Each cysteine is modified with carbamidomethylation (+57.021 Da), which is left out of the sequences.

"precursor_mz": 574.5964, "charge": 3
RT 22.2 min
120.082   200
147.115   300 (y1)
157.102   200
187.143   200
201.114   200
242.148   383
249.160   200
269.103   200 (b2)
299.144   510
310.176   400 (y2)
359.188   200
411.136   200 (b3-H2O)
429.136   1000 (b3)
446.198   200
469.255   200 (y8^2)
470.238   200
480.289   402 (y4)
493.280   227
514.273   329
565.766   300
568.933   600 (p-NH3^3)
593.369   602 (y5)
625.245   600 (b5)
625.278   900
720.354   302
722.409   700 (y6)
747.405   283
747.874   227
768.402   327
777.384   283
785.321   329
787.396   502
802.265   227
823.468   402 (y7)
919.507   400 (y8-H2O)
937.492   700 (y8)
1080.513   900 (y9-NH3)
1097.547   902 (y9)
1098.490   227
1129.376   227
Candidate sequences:
1) HMCPVCNTELGLYK (prob. 0.99)
Modified residues: only the fixed ones | Calculated monoisotopic mass: 1720.7735 Da | Explained intensity: 54% | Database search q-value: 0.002 | Protein match: LITAF domain-containing protein (T265_11123, A0A074YZS5) | Precursor neutral mass: 1720.767 Da | Order not fixed by the main ion series: H1-M2, P4-V5, G11-L12

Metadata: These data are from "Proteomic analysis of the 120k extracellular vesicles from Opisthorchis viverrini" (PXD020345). This sample is of Opisthorchis viverrini origin. The study characterises the proteome of purified 120k extracellular vesicles secreted by adult Opisthorchis viverrini liver flukes. The vesicles were split by sequential extraction into surface peptides released by trypsin shaving, intravesicular cargo proteins and membrane proteins. Cargo and membrane proteins were each run on a gel and cut into five slices. Conditions of this sample: material: 120k extracellular vesicles from adult worm excretory/secretory products; medium: RPMI 1640 with 1% glucose; extract: intravesicular cargo proteins (sonication release); fraction: gel slice 5. The peptides come from proteins digested with trypsin. Data were collected on TripleTOF 6600.